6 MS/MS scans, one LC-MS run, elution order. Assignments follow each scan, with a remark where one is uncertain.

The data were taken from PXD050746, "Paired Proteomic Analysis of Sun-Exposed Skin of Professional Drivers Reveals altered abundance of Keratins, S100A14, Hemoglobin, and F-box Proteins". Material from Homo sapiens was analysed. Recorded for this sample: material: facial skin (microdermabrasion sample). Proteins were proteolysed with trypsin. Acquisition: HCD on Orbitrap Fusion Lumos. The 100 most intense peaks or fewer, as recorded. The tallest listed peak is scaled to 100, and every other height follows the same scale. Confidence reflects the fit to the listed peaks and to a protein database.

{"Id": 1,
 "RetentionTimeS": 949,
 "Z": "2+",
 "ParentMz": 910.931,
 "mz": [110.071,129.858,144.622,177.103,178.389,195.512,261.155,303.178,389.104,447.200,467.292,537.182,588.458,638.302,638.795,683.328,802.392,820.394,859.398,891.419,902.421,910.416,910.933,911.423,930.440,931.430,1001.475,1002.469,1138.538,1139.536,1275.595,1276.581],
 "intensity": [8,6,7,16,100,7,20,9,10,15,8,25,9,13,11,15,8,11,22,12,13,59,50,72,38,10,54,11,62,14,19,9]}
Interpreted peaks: 303.18 y3 +AGR; 802.39 y8; 859.40 y9 +G; 930.44 y10 +A; 1001.48 y11 +A; 1138.54 y12 +H; 447.20 b4; 683.33 b6 +VH; 820.39 b7 +H; 891.42 b8 +A; 1275.60 b13; 638.30 b13++; 177.10 a1; 902.42 precursor-NH3++; 910.93 precursor++; 110.07 imm(H); 1139.54 y12 M+1
Possible peptides:
* (+57.02)-FGQGVHHAAGQAGNEAGR, less likely

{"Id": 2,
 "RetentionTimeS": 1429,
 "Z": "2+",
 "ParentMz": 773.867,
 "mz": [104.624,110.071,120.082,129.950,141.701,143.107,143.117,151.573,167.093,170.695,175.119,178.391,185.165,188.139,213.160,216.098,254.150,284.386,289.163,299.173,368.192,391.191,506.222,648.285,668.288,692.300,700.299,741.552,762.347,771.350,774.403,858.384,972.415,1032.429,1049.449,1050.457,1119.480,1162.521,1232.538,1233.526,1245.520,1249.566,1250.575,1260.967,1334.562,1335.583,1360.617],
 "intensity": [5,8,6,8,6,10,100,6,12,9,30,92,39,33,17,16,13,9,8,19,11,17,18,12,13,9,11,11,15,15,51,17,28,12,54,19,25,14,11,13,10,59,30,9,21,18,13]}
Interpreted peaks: 175.12 y1 +R; 391.19 y3 +TD; 506.22 y4 +D; 700.30 y5 +H(+57.02); 771.35 y6 +A; 858.38 y7 +S; 972.42 y8 +N; 1119.48 y9 +F; 1233.53 y10 +N; 1334.56 y11 +T; 213.16 b2 +VI; 185.17 a2; 110.07 imm(H); 120.08 imm(F)
Possible peptides:
* VITNFNSAH(+57.02)DTDR, more likely than not

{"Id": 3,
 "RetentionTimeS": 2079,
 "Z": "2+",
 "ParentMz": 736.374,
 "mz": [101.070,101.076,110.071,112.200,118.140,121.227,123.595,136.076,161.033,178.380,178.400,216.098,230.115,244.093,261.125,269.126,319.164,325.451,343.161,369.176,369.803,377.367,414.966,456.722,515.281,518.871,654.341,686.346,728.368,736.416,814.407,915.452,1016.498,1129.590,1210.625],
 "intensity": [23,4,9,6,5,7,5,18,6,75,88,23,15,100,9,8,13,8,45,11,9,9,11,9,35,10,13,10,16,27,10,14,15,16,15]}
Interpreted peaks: 319.16 y3 +GDK; 515.28 y5 +PV; 686.35 y7 +GN; 814.41 y9 +GA; 915.45 y10 +T; 1016.50 y11 +T; 1129.59 y12 +L; 244.09 b2 +(+57.02)-AD; 343.16 b3 +V; 101.07 a1; 216.10 a2; 230.12 int(TGA); 269.13 int(GNP); 369.18 int(PVGD)
Possible peptides:
* (+57.02)-ADVLTTGAGNPVGDK, more likely than not
* AD(+57.02)VLTTGAGNPVGDK, less likely
The peaks do not settle the modification site.

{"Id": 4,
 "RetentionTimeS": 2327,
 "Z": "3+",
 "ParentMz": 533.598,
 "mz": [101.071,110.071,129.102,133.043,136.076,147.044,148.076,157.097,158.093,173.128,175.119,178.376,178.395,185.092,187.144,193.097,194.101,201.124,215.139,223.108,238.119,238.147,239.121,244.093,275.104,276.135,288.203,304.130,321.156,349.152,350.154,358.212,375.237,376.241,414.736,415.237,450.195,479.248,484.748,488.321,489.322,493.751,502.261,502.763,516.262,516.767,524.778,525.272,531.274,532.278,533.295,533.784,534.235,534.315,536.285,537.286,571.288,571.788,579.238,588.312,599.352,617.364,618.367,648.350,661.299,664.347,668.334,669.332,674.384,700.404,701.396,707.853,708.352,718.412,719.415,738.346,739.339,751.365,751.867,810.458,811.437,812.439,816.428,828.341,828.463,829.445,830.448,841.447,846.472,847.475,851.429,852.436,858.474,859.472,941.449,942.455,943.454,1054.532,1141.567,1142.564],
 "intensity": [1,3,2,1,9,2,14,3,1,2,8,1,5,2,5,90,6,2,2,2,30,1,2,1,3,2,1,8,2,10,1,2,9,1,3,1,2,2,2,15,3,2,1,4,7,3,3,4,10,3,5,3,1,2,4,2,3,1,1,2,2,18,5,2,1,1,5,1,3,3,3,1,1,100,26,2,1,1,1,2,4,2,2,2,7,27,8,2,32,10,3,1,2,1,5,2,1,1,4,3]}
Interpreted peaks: 175.12 y1 +R; 531.27 y4 +PVC(+57.02); 668.33 y5 +H; 941.45 y7 +LC(+57.02); 1054.53 y8 +L; 1141.57 y9 +S; 571.29 y9++; 707.85 y12++ +SSV; 751.37 y13++ +S; 185.09 b2 +PS; 158.09 y1-NH3; 157.10 a2; 110.07 imm(H); 133.04 imm(C(cam)); 532.28 y4 M+1; 571.79 y9++ M+1; 669.33 y5 M+1; 708.35 y12++ M+1; 751.87 y13++ M+1; 942.46 y7 M+1; 943.45 y7 M+2; 1142.56 y9 M+1
Possible peptides:
* PSSSVSLLC(+57.02)HPVC(+57.02)R, highly likely

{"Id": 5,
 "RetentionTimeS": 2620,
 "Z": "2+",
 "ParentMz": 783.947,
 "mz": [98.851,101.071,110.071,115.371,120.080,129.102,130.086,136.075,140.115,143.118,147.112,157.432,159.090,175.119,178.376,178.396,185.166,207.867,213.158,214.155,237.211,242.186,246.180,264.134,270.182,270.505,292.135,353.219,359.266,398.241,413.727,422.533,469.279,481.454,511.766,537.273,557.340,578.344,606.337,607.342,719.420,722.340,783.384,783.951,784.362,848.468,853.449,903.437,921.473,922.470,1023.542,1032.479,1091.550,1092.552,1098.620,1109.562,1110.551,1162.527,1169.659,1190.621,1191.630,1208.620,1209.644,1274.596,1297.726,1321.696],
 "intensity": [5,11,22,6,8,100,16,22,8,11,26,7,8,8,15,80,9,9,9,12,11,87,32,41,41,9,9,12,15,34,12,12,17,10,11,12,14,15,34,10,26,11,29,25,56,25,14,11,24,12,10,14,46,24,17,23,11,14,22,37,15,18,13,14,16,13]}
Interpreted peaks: 147.11 y1 +K; 246.18 y2 +V; 359.27 y3 +I; 848.47 y8; 1098.62 y10 +HI; 1169.66 y11 +A; 1297.73 y12 +Q; 270.18 b2 +(+57.02)-VL; 398.24 b3 +Q; 469.28 b4 +A; 606.34 b5 +H; 719.42 b6 +I; 921.47 b8 +SD; 511.77 b9++ +T; 1109.56 b10 +S; 1208.62 b11 +V; 1321.70 b12 +I; 130.09 y1-NH3; 1091.55 b10-H2O; 1190.62 b11-H2O; 129.10 a1; 242.19 a2; 578.34 a5; 783.95 precursor++; 185.17 int(VI-CO); 213.16 int(VI); 101.07 imm(Q); 110.07 imm(H); 607.34 b5 M+1; 922.47 b8 M+1; 1092.55 b10-H2O M+1; 1191.63 b11-H2O M+1
Possible peptides:
* (+57.02)-VLQAHISDTSVIVK, more likely than not

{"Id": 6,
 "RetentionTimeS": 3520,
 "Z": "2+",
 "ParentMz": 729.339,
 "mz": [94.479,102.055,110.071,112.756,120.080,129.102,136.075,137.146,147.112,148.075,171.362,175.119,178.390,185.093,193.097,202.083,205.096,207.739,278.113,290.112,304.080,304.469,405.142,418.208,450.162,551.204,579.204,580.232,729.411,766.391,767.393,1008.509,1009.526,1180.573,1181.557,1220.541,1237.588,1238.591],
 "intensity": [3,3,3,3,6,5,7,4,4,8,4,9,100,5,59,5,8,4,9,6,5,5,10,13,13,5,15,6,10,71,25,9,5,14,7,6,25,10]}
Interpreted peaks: 175.12 y1 +R; 766.39 y6; 1008.51 y8 +EI; 1180.57 y10 +GD; 1237.59 y11 +G; 278.11 b2 +(+57.02)-YG; 450.16 b4 +GD; 579.20 b5 +E; 418.21 y3-NH3; 1220.54 y11-NH3; 193.10 a1; 185.09 int(SP); 102.06 imm(E); 120.08 imm(F); 136.08 imm(Y); 767.39 y6 M+1; 1238.59 y11 M+1
Possible peptides:
* (+57.02)-YGGDEIPFSPYR, more likely than not